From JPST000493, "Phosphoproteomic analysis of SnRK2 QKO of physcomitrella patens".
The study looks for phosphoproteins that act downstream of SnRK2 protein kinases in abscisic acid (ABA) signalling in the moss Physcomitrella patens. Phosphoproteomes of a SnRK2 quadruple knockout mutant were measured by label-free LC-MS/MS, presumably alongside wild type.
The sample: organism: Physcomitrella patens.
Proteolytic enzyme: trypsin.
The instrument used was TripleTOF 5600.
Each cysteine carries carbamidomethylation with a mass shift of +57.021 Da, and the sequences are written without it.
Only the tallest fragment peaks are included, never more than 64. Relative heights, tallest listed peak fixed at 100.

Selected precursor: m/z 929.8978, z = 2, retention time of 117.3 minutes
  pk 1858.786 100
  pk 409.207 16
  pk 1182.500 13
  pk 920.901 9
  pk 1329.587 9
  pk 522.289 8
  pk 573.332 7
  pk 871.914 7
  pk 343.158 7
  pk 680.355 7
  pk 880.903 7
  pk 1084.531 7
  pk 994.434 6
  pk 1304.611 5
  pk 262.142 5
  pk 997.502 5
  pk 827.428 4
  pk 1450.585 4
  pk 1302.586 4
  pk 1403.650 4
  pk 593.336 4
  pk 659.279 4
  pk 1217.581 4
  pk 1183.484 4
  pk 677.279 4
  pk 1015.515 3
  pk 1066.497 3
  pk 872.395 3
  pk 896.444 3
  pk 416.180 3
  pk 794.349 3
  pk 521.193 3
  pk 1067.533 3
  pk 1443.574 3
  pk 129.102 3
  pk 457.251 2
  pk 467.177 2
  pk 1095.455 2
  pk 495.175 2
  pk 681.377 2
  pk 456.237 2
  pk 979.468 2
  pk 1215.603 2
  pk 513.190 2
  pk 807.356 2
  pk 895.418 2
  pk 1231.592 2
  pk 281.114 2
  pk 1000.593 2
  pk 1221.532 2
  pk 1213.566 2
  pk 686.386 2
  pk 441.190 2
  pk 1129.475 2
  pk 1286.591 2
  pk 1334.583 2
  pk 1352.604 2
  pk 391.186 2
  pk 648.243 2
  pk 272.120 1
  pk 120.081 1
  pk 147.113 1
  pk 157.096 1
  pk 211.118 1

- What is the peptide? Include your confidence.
  GVDGSNFSTS[+79.9663]FSAIFDK 95%

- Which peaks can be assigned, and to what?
  imm. F 120.081, a2 129.102, y1 147.113, b2 157.096, y2 262.142, b3 272.120, y3 409.207, b5 416.180, b6-NH3 513.190, y4 522.289, y5 593.336, b7-H2O 659.279, b7 677.279, y6 680.355, y14(2+) 794.349, y7 827.428, prec-H3PO4(2+) 880.903, y8-H3PO4 896.444, prec-H2O(2+) 920.901, y8 994.434, y9-H3PO4 997.502, y10-H3PO4 1084.531, y9 1095.455, y10 1182.500, y11-H3PO4 1231.592, y11 1329.587, b14-H3PO4 1352.604, b14 1450.585, prec 1858.786

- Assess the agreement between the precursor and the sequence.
  That is an error of -0.6 ppm, since the calculated m/z is 929.8984.